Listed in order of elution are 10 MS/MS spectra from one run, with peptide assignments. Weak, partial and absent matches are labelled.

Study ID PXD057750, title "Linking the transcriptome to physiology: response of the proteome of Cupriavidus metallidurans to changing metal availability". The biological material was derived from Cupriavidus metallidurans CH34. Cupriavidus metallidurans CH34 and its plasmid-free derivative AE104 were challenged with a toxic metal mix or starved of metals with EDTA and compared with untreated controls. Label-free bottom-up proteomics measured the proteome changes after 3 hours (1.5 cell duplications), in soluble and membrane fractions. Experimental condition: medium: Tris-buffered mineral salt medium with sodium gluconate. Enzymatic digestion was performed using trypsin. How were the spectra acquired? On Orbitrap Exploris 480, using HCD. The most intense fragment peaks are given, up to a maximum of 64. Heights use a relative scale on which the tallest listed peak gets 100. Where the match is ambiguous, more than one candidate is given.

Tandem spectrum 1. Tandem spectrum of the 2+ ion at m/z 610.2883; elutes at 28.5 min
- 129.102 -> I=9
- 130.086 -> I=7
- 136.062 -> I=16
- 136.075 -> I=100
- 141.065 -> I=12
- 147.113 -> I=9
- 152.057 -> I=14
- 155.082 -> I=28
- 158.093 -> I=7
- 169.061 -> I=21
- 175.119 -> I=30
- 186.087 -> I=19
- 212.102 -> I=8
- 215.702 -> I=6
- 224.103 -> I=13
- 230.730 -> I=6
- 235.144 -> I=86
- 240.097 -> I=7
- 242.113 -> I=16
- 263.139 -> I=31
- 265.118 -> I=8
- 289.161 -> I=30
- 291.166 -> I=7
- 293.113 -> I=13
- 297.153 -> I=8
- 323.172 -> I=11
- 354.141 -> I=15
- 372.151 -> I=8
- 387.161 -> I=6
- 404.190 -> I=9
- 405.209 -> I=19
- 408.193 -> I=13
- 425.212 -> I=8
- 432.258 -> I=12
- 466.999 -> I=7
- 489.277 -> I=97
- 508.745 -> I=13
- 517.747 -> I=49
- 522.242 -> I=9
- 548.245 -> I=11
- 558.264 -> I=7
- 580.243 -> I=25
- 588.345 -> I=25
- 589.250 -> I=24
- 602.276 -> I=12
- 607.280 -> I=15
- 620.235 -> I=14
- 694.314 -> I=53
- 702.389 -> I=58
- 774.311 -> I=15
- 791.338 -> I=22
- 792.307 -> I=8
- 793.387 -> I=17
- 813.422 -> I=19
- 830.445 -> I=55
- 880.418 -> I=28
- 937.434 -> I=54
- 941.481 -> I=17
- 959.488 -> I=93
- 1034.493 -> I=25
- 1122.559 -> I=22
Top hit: ANPGSVSW[+15.9949]GGGSK
ID confidence: strong, 90%
Mass error: -0.7 ppm | Matched intensity: 27% | Source protein: Periplasmic tricarboxylate binding receptor (TctC) (tctC, Q1LHF5) | Precursor neutral mass: 1218.562 Da
Annotation: 147.113 y1 +K, 291.166 y3 +GS, 405.209 y5 +GG, 607.280 y6 +W[+15.9949], 694.314 y7 +S, 793.387 y8 +V, 880.418 y9 +S, 937.434 y10 +G, 1034.493 y11 +P, 517.747 y11(2+), 186.087 b2 +AN, 129.102 y1-H2O, 130.086 y1-NH3, 508.745 y11-H2O(2+), 169.061 b2-NH3, 158.093 a2, 224.103 int(PGS-H2O), 242.113 int(PGS)

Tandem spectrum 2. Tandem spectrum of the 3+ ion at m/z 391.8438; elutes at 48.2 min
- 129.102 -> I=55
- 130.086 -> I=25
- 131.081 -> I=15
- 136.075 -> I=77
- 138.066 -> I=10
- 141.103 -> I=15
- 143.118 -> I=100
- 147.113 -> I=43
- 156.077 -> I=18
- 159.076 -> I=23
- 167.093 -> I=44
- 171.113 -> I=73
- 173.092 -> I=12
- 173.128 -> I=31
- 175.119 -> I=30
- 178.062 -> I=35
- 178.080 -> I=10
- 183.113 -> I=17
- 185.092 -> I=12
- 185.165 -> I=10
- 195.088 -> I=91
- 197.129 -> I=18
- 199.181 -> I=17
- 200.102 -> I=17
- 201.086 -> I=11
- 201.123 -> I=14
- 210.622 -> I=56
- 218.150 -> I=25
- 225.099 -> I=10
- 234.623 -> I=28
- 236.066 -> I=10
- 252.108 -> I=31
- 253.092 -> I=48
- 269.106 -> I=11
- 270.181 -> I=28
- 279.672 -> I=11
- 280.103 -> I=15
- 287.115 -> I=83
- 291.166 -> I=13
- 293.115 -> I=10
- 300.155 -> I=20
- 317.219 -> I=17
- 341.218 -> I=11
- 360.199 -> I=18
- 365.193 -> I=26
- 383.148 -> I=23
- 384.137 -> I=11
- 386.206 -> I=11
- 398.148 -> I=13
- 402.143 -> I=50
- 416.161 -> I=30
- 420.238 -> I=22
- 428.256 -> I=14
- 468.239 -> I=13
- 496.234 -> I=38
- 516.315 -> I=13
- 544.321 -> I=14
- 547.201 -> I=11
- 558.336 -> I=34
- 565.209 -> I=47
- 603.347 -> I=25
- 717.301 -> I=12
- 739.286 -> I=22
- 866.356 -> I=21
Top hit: IGHGMIYDHM
ID confidence: very strong, 99%
Mass error: -0.9 ppm | Matched intensity: 36% | Source protein: Acetyl-CoA acetyltransferase (atoB, Q1LS84) | Precursor neutral mass: 1172.510 Da
Annotation: 287.115 y2 +HM, 402.143 y3 +D, 565.209 y4 +Y, 866.356 y7 +GMI, 171.113 b2 +IG, 365.193 b4 +HG, 496.234 b5 +M, 269.106 y2-H2O, 384.137 y3-H2O, 547.201 y4-H2O, 143.118 a2, 468.239 a5, 252.108 int(GHG), 383.148 int(GHGM), 136.075 Imm-Y

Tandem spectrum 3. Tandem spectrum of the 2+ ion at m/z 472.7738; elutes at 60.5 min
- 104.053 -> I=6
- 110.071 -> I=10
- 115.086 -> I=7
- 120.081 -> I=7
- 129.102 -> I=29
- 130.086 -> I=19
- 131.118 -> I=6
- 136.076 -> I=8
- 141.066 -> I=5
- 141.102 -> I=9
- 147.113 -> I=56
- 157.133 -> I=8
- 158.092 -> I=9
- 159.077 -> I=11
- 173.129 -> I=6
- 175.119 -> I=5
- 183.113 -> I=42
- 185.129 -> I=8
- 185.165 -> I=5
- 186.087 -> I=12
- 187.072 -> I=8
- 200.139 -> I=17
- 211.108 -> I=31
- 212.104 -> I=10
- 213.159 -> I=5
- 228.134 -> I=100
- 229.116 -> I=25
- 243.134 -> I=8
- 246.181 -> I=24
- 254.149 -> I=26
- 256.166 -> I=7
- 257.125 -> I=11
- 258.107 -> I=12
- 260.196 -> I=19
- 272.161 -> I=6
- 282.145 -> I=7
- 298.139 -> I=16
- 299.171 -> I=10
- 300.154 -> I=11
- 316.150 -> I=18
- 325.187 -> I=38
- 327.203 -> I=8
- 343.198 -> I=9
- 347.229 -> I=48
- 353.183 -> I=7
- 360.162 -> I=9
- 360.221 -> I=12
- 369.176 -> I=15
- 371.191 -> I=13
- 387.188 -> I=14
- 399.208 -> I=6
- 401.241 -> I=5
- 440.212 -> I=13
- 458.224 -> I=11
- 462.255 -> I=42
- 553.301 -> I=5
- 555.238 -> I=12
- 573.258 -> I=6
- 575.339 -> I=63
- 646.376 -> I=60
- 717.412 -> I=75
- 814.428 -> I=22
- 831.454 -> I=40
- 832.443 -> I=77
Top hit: LNAALDSIK
ID confidence: very strong, 99%
Mass error: -0.8 ppm | Matched intensity: 64% | Source protein: Histone-like bacterial DNA-binding protein (hupB, Q1LE15) | Precursor neutral mass: 943.533 Da
Annotation: 147.113 y1 +K, 260.196 y2 +I, 347.229 y3 +S, 462.255 y4 +D, 575.339 y5 +L, 646.376 y6 +A, 717.412 y7 +A, 831.454 y8 +N, 228.134 b2 +LN, 299.171 b3 +A, 129.102 y1-H2O, 130.086 y1-NH3, 814.428 y8-NH3, 211.108 b2-NH3, 282.145 b3-NH3, 353.183 b4-NH3, 200.139 a2, 157.133 int(AL-CO), 158.092 int(NA-CO), 185.129 int(AL), 186.087 int(NA), 229.116 int(LD), 256.166 int(AAL), 257.125 int(NAA), 298.139 int(LDS-H2O), 300.154 int(ALD), 316.150 int(LDS), 371.191 int(AALD), 387.188 int(ALDS)

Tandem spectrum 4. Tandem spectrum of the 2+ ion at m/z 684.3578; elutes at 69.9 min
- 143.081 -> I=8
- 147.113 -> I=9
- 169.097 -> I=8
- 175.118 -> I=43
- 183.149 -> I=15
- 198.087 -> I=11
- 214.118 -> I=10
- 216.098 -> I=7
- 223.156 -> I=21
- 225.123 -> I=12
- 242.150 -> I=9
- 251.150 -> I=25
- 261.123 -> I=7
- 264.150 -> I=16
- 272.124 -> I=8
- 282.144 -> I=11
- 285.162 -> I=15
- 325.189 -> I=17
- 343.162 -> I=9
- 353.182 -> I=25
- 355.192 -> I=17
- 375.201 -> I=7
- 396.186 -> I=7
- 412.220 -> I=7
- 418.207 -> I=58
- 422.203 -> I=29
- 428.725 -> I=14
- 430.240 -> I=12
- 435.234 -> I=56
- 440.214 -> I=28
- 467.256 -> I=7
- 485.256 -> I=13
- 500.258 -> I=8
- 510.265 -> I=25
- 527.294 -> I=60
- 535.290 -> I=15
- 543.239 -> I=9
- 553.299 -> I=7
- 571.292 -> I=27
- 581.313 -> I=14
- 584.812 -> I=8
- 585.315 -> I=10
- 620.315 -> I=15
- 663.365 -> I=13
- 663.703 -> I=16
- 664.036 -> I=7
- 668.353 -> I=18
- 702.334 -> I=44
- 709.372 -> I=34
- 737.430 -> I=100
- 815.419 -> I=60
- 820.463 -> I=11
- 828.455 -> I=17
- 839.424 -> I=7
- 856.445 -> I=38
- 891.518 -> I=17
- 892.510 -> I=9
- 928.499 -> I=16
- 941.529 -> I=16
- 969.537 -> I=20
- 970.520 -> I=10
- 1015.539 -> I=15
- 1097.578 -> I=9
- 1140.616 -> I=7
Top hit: [-18.0106]-ELGASILMATHSR
ID confidence: moderate, 70%
Next best: another sequence or form [very weak, 30%]
Precursor neutral mass: 1366.701 Da
Annotation: 175.118 y1 +R, 500.258 y4 +THS, 571.292 y5 +A, 702.334 y6 +M, 815.419 y7 +L, 928.499 y8 +I, 1015.539 y9 +S, 225.123 b2 +[-18.0106]-EL, 282.144 b3 +G, 353.182 b4 +A, 440.214 b5 +S, 553.299 b6 +I, 343.162 y6-NH3(2+), 422.203 b5-H2O, 535.290 b6-H2O, 325.189 a4, 412.220 a5, 198.087 int(GAS-H2O), 216.098 int(GAS), 242.150 int(LGA)

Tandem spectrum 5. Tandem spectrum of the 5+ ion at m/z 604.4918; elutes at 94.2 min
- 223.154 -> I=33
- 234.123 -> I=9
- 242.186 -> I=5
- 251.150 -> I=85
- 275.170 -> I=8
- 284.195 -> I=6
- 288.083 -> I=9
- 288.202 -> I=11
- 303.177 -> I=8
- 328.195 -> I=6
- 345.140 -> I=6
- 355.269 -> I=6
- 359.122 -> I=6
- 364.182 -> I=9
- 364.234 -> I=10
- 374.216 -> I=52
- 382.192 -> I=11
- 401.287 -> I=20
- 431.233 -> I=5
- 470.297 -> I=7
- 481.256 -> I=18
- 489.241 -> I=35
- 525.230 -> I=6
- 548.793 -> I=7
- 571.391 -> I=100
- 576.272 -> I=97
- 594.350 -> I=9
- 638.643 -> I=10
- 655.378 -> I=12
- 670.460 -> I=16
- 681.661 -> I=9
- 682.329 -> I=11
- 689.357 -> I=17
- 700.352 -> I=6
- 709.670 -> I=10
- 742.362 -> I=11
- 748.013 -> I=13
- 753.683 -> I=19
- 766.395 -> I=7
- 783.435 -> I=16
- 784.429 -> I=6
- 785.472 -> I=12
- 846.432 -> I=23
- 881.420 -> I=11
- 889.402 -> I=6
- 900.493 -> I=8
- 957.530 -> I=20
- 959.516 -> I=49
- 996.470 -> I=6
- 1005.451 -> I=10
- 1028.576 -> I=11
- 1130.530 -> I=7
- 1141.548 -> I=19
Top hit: HLMVLN[+0.9840]GDKEYTLHFNETDALSDAQR
ID confidence: strong, 95%
Mass error: +1.2 ppm | Matched intensity: 50% | Source protein: Dihydrodipicolinate synthetase (Rmet_5097, Q1LD20) | Precursor neutral mass: 3017.423 Da
Annotation: 303.177 y2 +QR, 374.216 y3 +A, 489.241 y4 +D, 576.272 y5 +S, 689.357 y6 +L, 1005.451 y17(2+), 251.150 b2 +HL, 382.192 b3 +M, 481.256 b4 +V, 594.350 b5 +L, 766.395 b7 +N[+0.9840]G, 881.420 b8 +D, 638.643 b16(3+), 681.661 b17(3+) +E, 753.683 b19(3+) +TD, 996.470 y17-H2O(2+), 364.182 b3-H2O, 223.154 a2, 288.083 int(N[+0.9840]GD), 345.140 int(NET)

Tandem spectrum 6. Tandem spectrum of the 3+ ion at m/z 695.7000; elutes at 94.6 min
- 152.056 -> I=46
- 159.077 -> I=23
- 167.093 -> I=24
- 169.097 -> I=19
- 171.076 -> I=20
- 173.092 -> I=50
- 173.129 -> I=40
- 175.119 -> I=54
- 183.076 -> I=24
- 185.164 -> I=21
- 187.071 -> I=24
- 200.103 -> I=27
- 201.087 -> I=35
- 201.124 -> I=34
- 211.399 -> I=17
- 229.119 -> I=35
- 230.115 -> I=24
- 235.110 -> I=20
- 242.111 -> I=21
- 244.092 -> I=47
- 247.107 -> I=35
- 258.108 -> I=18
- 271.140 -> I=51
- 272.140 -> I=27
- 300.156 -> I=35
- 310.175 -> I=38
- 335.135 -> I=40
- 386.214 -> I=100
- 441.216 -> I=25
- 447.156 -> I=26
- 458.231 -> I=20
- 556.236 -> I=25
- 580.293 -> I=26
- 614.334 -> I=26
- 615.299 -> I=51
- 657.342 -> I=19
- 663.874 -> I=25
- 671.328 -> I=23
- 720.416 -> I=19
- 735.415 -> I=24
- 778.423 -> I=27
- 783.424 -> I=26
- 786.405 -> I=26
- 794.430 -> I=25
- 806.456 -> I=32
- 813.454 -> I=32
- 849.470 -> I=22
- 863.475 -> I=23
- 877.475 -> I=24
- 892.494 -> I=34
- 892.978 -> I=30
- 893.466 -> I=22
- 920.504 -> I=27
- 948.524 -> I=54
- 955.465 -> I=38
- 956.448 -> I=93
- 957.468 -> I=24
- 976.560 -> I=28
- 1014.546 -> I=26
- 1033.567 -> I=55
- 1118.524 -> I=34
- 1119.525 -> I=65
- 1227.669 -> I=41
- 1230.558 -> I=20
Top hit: EATSAADLVGHLNLIH[+57.0215]PNR
ID confidence: moderate, 75%
Next best: another sequence or form [very weak, 25%]
Precursor neutral mass: 2084.078 Da
Annotation: 175.119 y1 +R, 386.214 y3 +PN, 580.293 y4 +H[+57.0215], 806.456 y6 +LI, 920.504 y7 +N, 1227.669 y10 +GHL, 614.334 y10(2+), 663.874 y11(2+) +V, 720.416 y12(2+) +L, 813.454 y14(2+) +AD, 892.494 y16(2+) +SA, 201.087 b2 +EA, 272.140 y2-NH3, 183.076 b2-H2O, 173.092 a2, 230.115 int(SAA), 258.108 int(AAD), 300.156 int(ADL)

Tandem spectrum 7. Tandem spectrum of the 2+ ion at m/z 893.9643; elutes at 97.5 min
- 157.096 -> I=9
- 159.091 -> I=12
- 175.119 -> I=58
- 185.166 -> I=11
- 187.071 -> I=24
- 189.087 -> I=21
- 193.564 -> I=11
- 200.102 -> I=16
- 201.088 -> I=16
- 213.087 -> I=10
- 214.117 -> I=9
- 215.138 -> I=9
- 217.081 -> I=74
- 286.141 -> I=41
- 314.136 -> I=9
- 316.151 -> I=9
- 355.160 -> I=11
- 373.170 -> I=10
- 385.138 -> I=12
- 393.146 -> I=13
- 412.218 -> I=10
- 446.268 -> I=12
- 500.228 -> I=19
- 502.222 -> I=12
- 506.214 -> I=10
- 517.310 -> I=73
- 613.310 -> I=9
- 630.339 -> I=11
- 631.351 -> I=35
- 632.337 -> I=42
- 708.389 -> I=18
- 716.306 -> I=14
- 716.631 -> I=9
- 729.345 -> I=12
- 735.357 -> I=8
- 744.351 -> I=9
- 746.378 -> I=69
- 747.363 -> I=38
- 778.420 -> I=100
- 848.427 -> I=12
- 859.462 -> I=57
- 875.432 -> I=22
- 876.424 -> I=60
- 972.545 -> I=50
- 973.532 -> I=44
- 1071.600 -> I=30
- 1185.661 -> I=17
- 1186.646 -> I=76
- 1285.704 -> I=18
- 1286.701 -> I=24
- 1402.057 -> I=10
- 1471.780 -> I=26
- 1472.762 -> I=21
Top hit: SEVGEVDVLINN[+0.9840]AGITR
ID confidence: moderate, 70%
Next best: SEVGEVDVLIN[+0.9840]NAGITR [very weak, 25%]
The peaks do not settle the modification site.
Source protein: Acetoacetyl-CoA reductase (phaB, Q1LNN5) | Precursor neutral mass: 1785.914 Da
Annotation under the best match: 175.119 y1 +R, 446.268 y4 +GIT, 517.310 y5 +A, 632.337 y6 +N[+0.9840], 746.378 y7 +N, 859.462 y8 +I, 972.545 y9 +L, 1071.600 y10 +V, 1186.646 y11 +D, 1285.704 y12 +V, 1471.780 y14 +GE, 217.081 b2 +SE, 316.151 b3 +V, 373.170 b4 +G, 502.222 b5 +E, 716.306 b7 +VD, 729.345 y7-NH3, 355.160 b4-H2O, 189.087 a2, 157.096 int(VG), 187.071 int(GE), 215.138 int(IT), 286.141 int(EVG), 1286.701 y12 M+1

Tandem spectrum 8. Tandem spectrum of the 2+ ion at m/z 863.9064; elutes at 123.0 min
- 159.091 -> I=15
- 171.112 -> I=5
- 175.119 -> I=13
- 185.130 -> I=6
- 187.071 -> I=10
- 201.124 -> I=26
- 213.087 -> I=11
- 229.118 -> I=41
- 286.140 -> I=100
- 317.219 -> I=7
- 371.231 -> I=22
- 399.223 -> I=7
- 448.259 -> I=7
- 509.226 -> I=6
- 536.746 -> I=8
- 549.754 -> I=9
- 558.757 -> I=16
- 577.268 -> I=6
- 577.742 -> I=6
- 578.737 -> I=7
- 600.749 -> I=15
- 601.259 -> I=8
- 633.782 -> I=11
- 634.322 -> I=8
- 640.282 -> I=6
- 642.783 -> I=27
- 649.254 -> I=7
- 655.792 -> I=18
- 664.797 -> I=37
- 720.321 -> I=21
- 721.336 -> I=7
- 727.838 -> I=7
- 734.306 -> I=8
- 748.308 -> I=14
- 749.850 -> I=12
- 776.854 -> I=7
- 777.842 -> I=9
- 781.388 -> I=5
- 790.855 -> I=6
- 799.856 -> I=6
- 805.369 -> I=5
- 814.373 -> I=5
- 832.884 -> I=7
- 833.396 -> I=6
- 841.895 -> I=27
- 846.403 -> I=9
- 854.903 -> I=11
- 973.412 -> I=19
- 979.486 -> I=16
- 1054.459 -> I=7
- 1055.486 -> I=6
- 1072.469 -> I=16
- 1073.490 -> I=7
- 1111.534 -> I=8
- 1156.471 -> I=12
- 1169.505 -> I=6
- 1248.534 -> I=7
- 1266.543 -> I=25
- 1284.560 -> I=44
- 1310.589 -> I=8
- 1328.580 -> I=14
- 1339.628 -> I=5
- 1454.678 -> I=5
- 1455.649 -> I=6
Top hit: VEGLPDVPTFGEMGLK + a calcium ion in place of two protons (+37.947 Da) (site open)
ID confidence: strong, 90%
Source protein: Extra-cytoplasmic Solute Receptor protein (bug, Q1LR19) | Precursor neutral mass: 1725.798 Da
Annotation: 317.219 y3 +GLK, 448.259 y4 +M, 634.322 y6 +GE, 781.388 y7 +F, 979.486 y9 +PT, 1328.580 y12 +PD[+37.9469]V, 664.797 y12(2+), 721.336 y13(2+) +L, 749.850 y14(2+) +G, 814.373 y15(2+) +E, 229.118 b2 +VE, 286.140 b3 +G, 399.223 b4 +L, 649.254 b6 +PD[+37.9469], 748.308 b7 +V, 1310.589 y12-H2O, 655.792 y12-H2O(2+), 805.369 y15-H2O(2+), 201.124 a2, 371.231 a4, 720.321 a7, 854.903 parent-H2O(2+), 171.112 int(GL), 187.071 int(EG)

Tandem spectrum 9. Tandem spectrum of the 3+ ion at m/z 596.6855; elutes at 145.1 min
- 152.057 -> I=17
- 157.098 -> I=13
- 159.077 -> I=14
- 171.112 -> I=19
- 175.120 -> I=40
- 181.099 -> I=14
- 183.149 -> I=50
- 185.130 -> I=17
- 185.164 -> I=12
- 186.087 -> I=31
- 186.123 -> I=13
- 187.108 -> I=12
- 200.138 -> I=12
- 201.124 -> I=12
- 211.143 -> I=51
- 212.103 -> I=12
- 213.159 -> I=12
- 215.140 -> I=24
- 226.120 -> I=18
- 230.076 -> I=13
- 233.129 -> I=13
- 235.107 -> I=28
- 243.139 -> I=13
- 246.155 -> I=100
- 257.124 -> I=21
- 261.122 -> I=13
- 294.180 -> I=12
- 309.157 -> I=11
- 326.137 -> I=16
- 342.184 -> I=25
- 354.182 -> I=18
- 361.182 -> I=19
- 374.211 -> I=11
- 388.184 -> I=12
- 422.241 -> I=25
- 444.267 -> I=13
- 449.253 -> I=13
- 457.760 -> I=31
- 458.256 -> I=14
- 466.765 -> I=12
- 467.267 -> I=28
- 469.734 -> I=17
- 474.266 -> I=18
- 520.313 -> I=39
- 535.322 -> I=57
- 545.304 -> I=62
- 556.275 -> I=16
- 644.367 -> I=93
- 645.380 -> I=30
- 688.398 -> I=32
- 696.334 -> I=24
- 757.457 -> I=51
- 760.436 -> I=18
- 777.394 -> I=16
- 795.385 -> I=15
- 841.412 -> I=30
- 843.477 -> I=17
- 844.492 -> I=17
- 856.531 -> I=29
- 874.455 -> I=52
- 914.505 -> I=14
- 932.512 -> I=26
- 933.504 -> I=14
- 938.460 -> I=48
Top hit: AGT[-18.0106]PLLPAGTAVLVALDAR
ID confidence: moderate, 80%
Next best: another sequence or form [very weak, 20%]
Precursor neutral mass: 1787.035 Da
Annotation: 175.120 y1 +R, 246.155 y2 +A, 361.182 y3 +D, 474.266 y4 +L, 545.304 y5 +A, 644.367 y6 +V, 757.457 y7 +L, 856.531 y8 +V, 212.103 b3 +AGT[-18.0106], 309.157 b4 +P, 422.241 b5 +L, 535.322 b6 +L, 760.436 b9 +PAG, 932.512 b11 +TA, 843.477 b10-H2O, 914.505 b11-H2O, 226.120 int(PAG), 294.180 int(T[-18.0106]PL)

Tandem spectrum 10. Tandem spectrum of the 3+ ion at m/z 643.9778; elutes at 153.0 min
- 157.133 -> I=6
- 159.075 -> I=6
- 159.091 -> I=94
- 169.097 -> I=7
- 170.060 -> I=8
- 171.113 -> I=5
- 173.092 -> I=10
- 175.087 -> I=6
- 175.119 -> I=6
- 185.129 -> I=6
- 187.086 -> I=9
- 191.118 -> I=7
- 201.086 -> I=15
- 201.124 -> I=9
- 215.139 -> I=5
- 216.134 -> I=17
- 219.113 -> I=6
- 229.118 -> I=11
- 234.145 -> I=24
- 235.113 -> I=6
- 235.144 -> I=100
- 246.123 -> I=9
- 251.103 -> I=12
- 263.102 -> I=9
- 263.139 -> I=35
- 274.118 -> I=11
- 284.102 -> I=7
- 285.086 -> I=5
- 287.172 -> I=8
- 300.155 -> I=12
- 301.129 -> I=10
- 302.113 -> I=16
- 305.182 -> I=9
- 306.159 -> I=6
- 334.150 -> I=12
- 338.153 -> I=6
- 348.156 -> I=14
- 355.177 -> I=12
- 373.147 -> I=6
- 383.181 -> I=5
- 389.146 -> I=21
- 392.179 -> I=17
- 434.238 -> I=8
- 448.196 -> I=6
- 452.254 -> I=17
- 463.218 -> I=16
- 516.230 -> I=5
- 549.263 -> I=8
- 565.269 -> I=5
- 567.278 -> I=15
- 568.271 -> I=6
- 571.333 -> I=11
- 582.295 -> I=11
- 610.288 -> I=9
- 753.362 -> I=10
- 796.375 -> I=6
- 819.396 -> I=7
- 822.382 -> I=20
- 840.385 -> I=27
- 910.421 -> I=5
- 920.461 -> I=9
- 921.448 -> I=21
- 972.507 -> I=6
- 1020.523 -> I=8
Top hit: YVEAFWNVVS[-18.0106]WDFASK
ID confidence: strong, 85%
Next best: another sequence or form [very weak, 15%]
Mass error: +1.0 ppm | Matched intensity: 74% | Source protein: Superoxide dismutase (sodB, Q1LR01) | Precursor neutral mass: 1928.912 Da
Annotation: 234.145 y2 +SK, 305.182 y3 +A, 452.254 y4 +F, 567.278 y5 +D, 753.362 y6 +W, 822.382 y7 +S[-18.0106], 921.448 y8 +V, 1020.523 y9 +V, 263.139 b2 +YV, 392.179 b3 +E, 463.218 b4 +A, 610.288 b5 +F, 796.375 b6 +W, 910.421 b7 +N, 216.134 y2-H2O, 287.172 y3-H2O, 434.238 y4-H2O, 549.263 y5-H2O, 235.144 a2, 582.295 a5, 159.075 int(AS), 169.097 int(VS[-18.0106]), 173.092 int(EA-CO), 191.118 int(AF-CO), 201.086 int(EA), 201.124 int(VE-CO), 219.113 int(AF), 229.118 int(VE), 263.102 int(DF), 274.118 int(WD-CO), 300.155 int(VEA), 301.129 int(WN), 302.113 int(WD), 348.156 int(EAF), 355.177 int(VS[-18.0106]W), 448.196 int(FWN), 159.091 Imm-W